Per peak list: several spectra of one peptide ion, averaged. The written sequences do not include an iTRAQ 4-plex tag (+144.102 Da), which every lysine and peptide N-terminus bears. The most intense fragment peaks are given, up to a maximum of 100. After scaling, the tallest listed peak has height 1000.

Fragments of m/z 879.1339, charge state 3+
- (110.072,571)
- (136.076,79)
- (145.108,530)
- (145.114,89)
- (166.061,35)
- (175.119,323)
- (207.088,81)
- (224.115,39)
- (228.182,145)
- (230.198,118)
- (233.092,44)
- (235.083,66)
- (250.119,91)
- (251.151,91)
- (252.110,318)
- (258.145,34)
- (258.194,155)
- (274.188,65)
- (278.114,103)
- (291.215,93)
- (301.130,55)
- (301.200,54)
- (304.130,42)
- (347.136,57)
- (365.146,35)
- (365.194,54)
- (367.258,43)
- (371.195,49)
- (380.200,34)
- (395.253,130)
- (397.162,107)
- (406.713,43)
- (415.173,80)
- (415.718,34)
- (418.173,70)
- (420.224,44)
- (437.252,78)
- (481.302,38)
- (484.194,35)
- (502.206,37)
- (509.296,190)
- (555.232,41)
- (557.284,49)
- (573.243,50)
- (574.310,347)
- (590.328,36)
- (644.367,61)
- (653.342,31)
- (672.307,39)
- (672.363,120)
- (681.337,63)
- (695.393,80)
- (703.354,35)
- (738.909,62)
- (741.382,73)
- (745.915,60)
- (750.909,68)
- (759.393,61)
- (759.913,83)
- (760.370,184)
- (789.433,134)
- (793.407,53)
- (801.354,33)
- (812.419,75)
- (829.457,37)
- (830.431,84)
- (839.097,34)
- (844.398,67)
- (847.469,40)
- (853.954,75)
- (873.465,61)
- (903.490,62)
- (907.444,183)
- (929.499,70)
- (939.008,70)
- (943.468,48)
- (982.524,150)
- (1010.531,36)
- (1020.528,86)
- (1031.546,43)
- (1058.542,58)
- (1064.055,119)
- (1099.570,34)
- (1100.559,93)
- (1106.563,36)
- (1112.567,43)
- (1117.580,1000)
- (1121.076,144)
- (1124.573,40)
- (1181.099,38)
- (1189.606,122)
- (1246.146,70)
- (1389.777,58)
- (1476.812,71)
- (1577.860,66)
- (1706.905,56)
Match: IHNYSAVETSKPLFGEHYVR, probability 99%
Mods: only the fixed ones
Monoisotopic mass: 2634.3798 Da
Matched intensity: 82%
Bonds covered: 19 of 19
Peak identities: 1117.58 [y9] | 110.07 [imm. H] | 145.11 [cleaved tag] | 574.31 [y4] | 175.12 [y1] | 252.11 [internal-HN] | 509.30 [b3] | 760.37 [y6] | 907.44 [y7] | 258.19 [b1] | 982.52 [y16^2+] | 1121.08 [y18^2+] | 789.43 [y12^2+] | 395.25 [b2] | 1189.61 [y19^2+] | 672.36 [b4] | 1064.06 [y17^2+] | 230.20 [a1] | 278.11 [internal-NY] | 1100.56 [y9-NH3] | 250.12 [internal-NY-CO] | 1020.53 [y8] | 830.43 [b6] | 759.91 [b11^2+] | 695.39 [y10^2+] | 415.17 [internal-HNY] | 136.08 [imm. Y] | 437.25 [y3] | 812.42 [b6-H2O] | 853.95 [y13^2+] | 741.38 [b5-H2O] | 1476.81 [y11] | 939.01 [y15^2+] | 929.50 [b7] | 750.91 [b11-H2O^2+] | 1577.86 [y12] | 274.19 [y2] | 681.34 [internal-PLFGEH] | 903.49 [y14^2+] | 738.91 [y11^2+] | 759.39 [b5] | 873.47 [p-NH3^3+] | 644.37 [a4] | 1389.78 [y10] | 1058.54 [b8] | 347.14 [internal-NYS-H2O] | 1706.91 [y13] | 301.13 [internal-HY] | 793.41 [y19^3+] | 371.20 [b5-H2O^2+] | 557.28 [y4-NH3] | 420.22 [y3-NH3] | 1031.55 [b16^2+] | 367.26 [a2] | 1112.57 [y18-NH3^2+] | 406.71 [b6-H2O^2+] | 224.12 [internal-HN-CO] | 1181.10 [y19-NH3^2+] | 481.30 [a3] | 502.21 [internal-HNYS] | 590.33 [internal-ETSK] | 365.15 [internal-NYS] | 703.35 [y5] | 258.15 [internal-SAV] | 380.20 [b5^2+] | 415.72 [b6^2+] | 1099.57 [y9-H2O]

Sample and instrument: Sample from Plasmodium falciparum. Fragmentation type: HCD.